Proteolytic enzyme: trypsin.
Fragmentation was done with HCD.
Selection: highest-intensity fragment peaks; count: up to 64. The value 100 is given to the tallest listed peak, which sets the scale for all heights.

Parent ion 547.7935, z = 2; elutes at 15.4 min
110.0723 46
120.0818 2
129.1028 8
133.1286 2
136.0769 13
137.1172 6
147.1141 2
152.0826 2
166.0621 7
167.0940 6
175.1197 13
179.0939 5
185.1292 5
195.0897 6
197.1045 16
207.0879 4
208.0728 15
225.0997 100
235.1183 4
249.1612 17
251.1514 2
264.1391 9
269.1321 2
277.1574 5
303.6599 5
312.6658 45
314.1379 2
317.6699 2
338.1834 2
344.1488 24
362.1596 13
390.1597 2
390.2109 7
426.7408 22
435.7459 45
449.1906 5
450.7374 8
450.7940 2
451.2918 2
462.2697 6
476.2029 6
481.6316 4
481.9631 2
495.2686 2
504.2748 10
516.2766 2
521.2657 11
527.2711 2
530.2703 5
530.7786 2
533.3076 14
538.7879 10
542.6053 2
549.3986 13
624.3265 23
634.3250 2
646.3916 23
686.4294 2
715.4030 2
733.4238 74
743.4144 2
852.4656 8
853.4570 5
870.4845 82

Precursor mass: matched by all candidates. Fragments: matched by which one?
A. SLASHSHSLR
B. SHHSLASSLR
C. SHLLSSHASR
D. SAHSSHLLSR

The answer is B.

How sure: 99%
Peak identities: 110.0723 -> immonium H | 175.1197 -> y1 | 185.1292 -> int. LA | 197.1045 -> a2 | 207.0879 -> b2-H2O | 225.0997 -> b2 | 338.1834 -> int. HSL | 344.1488 -> b3-H2O | 362.1596 -> b3 | 426.7408 -> y8-H2O²⁺ | 435.7459 -> y8²⁺ | 449.1906 -> b4 | 462.2697 -> y4 | 495.2686 -> y9-H2O²⁺ | 504.2748 -> y9²⁺ | 516.2766 -> y5-NH3 | 533.3076 -> y5 | 538.7879 -> precursor-H2O²⁺ | 646.3916 -> y6 | 733.4238 -> y7 | 852.4656 -> y8-H2O | 853.4570 -> y8-NH3 | 870.4845 -> y8